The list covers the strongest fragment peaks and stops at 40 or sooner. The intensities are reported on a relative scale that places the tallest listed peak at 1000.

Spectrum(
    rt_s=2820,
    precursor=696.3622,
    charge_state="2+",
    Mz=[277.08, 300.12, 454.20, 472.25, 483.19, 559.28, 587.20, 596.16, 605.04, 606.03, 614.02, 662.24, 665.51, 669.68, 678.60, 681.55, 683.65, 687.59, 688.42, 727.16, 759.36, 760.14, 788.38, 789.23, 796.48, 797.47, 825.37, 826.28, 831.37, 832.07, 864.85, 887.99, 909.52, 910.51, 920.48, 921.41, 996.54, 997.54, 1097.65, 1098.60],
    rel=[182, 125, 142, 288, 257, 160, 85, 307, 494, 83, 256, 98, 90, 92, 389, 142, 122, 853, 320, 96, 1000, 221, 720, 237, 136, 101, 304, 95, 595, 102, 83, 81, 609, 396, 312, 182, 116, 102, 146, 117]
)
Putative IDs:
  GKGAGTPNLISTEF - 99%
PTMs: none
Monoisotopic mass: 1390.7092 Da
Error: +0.4 ppm
Matched intensity: 42%
Bonds covered: 6 of 13
Observed mass: 1390.710 Da
Termini: one end was not made by the enzyme
Stretches of unproven order: G1-T6, P7-L9
Peak assignments: {"y2-H2O": 277.08, "b6-H2O": 454.20, "b6": 472.25, "y4": 483.19, "y5": 596.16, "b13++": 614.02, "precursor-H2O++": 687.59, "b9": 796.48, "b10": 909.52, "b10 M+1": 910.51, "y8": 920.48, "y8 M+1": 921.41, "b11": 996.54, "b12": 1097.65, "b12 M+1": 1098.60}

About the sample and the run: The sample under study is from Mus musculus. Purity check of recombinant His-tagged mouse ISM1 (isthmin 1) protein by LC-MS, counting spectra and unique peptides. A single run of the purified protein. Conditions of this sample: material: purified recombinant protein (ISM1-His); genotype: recombinant His-tagged Ism1; method: LC-MS, 6220 time-of-flight. The digest was prepared with trypsin. Ions fragmented via CID. Fragment m/z values are accurate only to about 0.5.